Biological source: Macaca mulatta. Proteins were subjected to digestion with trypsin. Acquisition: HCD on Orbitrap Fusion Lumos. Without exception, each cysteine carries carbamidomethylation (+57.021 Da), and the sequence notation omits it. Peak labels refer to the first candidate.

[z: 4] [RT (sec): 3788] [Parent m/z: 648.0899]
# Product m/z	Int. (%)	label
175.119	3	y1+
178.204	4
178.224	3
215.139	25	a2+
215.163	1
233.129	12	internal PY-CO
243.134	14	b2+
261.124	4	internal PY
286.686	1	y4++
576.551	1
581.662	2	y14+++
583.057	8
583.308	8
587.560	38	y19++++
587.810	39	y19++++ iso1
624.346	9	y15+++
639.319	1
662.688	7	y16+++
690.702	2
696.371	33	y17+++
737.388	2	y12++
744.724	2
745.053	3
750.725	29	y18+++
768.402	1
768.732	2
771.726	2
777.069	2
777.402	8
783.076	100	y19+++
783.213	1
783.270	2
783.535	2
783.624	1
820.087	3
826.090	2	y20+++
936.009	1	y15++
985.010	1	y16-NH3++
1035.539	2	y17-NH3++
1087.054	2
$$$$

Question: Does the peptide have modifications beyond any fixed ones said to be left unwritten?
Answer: No modification to report.

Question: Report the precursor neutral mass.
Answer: 2588.330 Da. Working: subtract the proton mass 1.00728 from the m/z, then multiply by 4.

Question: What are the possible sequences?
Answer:
#1 LEPYTDQLRTQVNTQTEQLRR (99%)